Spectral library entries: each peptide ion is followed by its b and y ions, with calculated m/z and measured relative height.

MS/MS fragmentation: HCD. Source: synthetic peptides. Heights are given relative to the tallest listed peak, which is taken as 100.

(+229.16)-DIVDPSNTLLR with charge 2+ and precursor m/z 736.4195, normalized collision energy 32
- 800.462, int 100 y7
- 672.377, int 86 b4
- 345.197, int 13 b1
- 175.119, int 12 y1
- 458.281, int 10 b2
- 557.350, int 8 b3
- 915.489, int 6 y8
- 1127.642, int 6 y10
- 1014.558, int 5 y9
- 1071.552, int 4 b8
- 856.461, int 2 b6
- 970.504, int 2 b7
- 1184.636, int 2 b9
- 1297.720, int 2 b10
- 502.335, int 1 y4

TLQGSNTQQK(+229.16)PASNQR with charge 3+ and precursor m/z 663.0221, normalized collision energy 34
- 822.934, int 100 y13++
- 886.964, int 84 y14++
- 672.342, int 65 y6
- 750.908, int 22 y11++
- 693.886, int 19 y10++
- 794.424, int 19 y12++
- 215.139, int 18 b2
- 579.333, int 17 y8++
- 515.304, int 10 y7++
- 175.119, int 8 y1
- 643.362, int 8 y9++
- 504.252, int 7 y4
- 303.178, int 5 y2

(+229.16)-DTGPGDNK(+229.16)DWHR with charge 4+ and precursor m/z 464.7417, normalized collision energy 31
- 503.266, int 100 b3
- 628.820, int 73 y8++
- 175.119, int 38 y1
- 542.796, int 35 y6++
- 451.900, int 26 y9+++
- 677.347, int 26 y9++
- 446.245, int 23 b2
- 600.319, int 23 b4
- 498.257, int 21 y3
- 613.284, int 14 y4
- 312.178, int 12 y2
- 679.851, int 12 b9++
- 345.197, int 9 b1
- 772.367, int 9 b6
- 657.341, int 8 b5
- 249.632, int 6 y3++
- 485.775, int 6 y5++
- 470.907, int 4 y10+++
- 307.146, int 3 y4++

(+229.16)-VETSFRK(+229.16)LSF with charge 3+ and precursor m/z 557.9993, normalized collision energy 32
- 607.858, int 100 y8++
- 557.335, int 58 y7++
- 672.380, int 58 y9++
- 458.281, int 57 b2
- 646.361, int 52 b4
- 723.460, int 36 y4
- 253.118, int 25 y2
- 559.329, int 20 b3
- 329.239, int 17 b1
- 475.269, int 15 b6++
- 793.429, int 15 b5
- 166.086, int 13 y1
- 513.819, int 13 y6++
- 440.284, int 7 y5++

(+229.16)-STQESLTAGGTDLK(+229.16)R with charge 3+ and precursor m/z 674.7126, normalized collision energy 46
- 675.351, int 100 b4
- 762.383, int 88 b5
- 175.119, int 86 y1
- 546.308, int 72 b3
- 418.250, int 49 b2
- 645.461, int 46 y3
- 317.202, int 43 b1
- 323.234, int 40 y3++
- 975.578, int 23 y7
- 875.467, int 21 b6
- 1046.616, int 21 y8
- 1147.663, int 20 y9
- 1347.779, int 9 y11
- 674.393, int 8 y11++
- 574.335, int 7 y9++
- 918.557, int 6 y6
- 523.811, int 5 y8++
- 532.377, int 5 y2
- 760.488, int 5 y4
- 1260.747, int 5 y10
- 266.692, int 4 y2++
- 1377.670, int 4 b12
- 1476.822, int 4 y12
- 861.536, int 3 y5
- 380.748, int 2 y4++
- 459.782, int 2 y6++
- 630.877, int 2 y10++
- 924.509, int 2 b14++
- 1161.595, int 2 b10